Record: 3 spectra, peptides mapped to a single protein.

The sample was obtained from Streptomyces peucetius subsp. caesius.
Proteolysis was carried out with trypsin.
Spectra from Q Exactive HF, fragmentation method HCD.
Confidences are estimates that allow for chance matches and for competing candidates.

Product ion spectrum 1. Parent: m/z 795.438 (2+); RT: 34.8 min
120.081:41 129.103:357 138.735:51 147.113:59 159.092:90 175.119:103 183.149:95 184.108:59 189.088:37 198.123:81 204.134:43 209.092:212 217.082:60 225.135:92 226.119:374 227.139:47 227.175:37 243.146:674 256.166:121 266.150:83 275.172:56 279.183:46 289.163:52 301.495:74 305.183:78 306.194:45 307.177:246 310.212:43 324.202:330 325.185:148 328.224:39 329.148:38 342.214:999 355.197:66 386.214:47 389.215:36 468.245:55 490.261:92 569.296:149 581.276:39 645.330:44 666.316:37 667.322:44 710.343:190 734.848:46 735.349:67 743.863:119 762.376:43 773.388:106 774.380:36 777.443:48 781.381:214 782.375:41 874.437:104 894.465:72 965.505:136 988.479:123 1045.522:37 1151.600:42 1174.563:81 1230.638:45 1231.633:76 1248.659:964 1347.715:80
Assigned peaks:
- 147.113: y1+
- 204.134: y2+
- 275.172: y3+
- 389.215: y4+
- 490.261: y5+
- 710.343: y7+
- 781.381: y8+
- 894.465: y9+
- 965.505: y10+
- 1151.600: y12+
- 1248.659: y13+
- 1347.715: y14+
- 243.146: b2+
- 342.214: b3+
- 129.103: y1-H2O+
- 1230.638: y13-H2O+
- 1231.633: y13-NH3+
- 225.135: b2-H2O+
- 226.119: b2-NH3+
- 324.202: b3-H2O+
- 325.185: b3-NH3+
- 256.166: AIA internal
- 355.197: PSVA internal
Likeliest peptide: NKVPSVAIAGYTNAGK, near certain

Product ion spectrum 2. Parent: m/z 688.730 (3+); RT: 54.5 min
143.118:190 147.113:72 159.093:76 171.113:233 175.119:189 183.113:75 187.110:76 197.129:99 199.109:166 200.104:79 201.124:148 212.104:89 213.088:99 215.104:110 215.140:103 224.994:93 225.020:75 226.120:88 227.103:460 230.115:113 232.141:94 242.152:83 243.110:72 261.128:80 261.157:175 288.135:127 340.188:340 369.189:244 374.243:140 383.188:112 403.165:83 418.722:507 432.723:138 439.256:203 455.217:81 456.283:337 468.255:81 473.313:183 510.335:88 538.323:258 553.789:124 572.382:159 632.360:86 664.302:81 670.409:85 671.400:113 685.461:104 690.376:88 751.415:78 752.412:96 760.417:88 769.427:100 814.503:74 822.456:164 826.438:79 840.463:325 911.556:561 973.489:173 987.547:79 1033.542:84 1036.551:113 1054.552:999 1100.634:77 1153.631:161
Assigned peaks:
- 147.113: y1+
- 261.157: y2+
- 374.243: y3+
- 473.313: y4+
- 572.382: y5+
- 685.461: y6+
- 814.503: y7+
- 911.556: y8+
- 456.283: y8++
- 769.427: b7+
- 840.463: b8+
- 1054.552: b10+
- 1153.631: b11+
- 690.376: b13++
- 751.415: b7-H2O+
- 752.412: b7-NH3+
- 822.456: b8-H2O+
- 1036.551: b10-H2O+
- 201.124: a2+
- 340.188: PEI internal
- 439.256: VPEI internal
- 538.323: PEIVV internal
Likeliest peptide: EVIRDVGAVDVPEIVVINK, near certain

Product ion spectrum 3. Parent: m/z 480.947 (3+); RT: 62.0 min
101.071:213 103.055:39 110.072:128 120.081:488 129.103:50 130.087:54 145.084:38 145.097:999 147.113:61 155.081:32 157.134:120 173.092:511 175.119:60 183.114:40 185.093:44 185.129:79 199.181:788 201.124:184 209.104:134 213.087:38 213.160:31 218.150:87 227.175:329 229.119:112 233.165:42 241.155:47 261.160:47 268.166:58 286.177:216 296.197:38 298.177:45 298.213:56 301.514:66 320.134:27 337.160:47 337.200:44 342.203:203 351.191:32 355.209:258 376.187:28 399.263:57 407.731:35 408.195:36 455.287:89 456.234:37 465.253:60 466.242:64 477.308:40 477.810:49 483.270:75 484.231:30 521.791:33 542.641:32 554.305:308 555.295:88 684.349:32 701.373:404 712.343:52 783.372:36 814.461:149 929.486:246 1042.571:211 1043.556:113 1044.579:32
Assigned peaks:
- 147.113: y1+
- 218.150: y2+
- 355.209: y3+
- 483.270: y4+
- 554.305: y5+
- 701.373: y6+
- 351.191: y6++
- 814.461: y7+
- 407.731: y7++
- 929.486: y8+
- 1042.571: y9+
- 521.791: y9++
- 173.092: b2+
- 286.177: b3+
- 399.263: b4+
- 129.103: y1-H2O+
- 130.087: y1-NH3+
- 201.124: y2-NH3+
- 337.200: y3-H2O+
- 466.242: y4-NH3+
- 684.349: y6-NH3+
- 155.081: b2-H2O+
- 268.166: b3-H2O+
- 145.097: a2+
- 157.134: AL-CO internal
- 185.129: AL internal
- 199.181: LI-CO internal
- 209.104: HA internal
- 227.175: LI internal
- 229.119: LD internal
- 233.165: IF-CO internal
- 261.160: IF internal
- 298.213: ALI internal
- 337.160: AQH internal
- 342.203: ILD internal
- 376.187: DIF internal
- 455.287: LILD internal
- 484.231: FAQH internal
- 101.071: immonium Q
- 110.072: immonium H
- 120.081: immonium F
Likeliest peptide: TALILDIFAQHAK, near certain

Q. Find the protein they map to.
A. GTPase HflX (hflX, A0ABY6ID03).

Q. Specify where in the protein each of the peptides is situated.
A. TALILDIFAQHAK (176-188), NKVPSVAIAGYTNAGK (272-287), EVIRDVGAVDVPEIVVINK (377-395).

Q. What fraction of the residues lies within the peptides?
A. Of 496 residues, they cover 48 (10%).